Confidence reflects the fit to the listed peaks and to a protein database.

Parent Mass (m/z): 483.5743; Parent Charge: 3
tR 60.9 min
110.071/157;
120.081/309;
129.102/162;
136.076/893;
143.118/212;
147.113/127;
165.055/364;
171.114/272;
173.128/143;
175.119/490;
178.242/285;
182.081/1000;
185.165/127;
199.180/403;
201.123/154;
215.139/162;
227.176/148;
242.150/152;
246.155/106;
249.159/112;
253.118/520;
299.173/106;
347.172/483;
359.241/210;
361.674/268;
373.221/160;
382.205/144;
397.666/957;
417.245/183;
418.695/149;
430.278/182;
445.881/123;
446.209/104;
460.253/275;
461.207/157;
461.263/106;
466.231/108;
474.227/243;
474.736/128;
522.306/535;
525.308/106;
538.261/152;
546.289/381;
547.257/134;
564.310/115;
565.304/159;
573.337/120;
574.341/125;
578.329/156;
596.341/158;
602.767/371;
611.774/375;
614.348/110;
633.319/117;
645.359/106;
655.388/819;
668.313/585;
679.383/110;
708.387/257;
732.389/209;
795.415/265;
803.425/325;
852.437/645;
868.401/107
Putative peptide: LLEEGVDPQALAR + a calcium ion in place of two protons (+37.947 Da) (site open) (90%)
Explained peaks:
175.119 → y1
246.155 → y2
359.241 → y3
430.278 → y4
655.388 → y6
547.257 → y10++
611.774 → y11++
668.313 → y12++
445.881 → y12+++
227.176 → b2
602.767 → y11-H2O++
199.180 → a2

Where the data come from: The sample derives from Moorella thermoacetica ATCC 39073. enzyme=trypsin. Measured on Orbitrap Fusion Lumos (HCD).